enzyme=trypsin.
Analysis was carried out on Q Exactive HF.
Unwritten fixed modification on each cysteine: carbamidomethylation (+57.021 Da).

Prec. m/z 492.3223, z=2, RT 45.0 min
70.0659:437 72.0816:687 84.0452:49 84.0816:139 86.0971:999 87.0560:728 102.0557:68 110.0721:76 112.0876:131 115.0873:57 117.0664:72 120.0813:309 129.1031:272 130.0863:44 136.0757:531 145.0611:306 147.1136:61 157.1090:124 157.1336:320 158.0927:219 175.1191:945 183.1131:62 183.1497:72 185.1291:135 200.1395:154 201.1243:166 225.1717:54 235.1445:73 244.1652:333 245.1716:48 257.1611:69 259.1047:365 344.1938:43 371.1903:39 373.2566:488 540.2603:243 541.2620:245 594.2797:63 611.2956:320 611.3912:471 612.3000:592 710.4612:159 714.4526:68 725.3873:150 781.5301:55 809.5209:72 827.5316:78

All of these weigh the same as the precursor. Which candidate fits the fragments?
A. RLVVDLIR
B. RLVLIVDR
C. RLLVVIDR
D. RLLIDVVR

RLLIDVVR, option D. In terms of matched b and y ions, the counts are 4 for A, 4 for B, 4 for C and 7 for D.

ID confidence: very high, 99%
Fragment ions:
  72.0816 Imm-V
  86.0971 Imm-L/I
  112.0876 Imm-R-NH3
  157.1090 y1-H2O+
  158.0927 y1-NH3+
  175.1191 y1+
  257.1611 y2-NH3+
  373.2566 y3+
  611.3912 b5+
  710.4612 b6+
  714.4526 y6+
  781.5301 a7+
  809.5209 b7+
  827.5316 y7+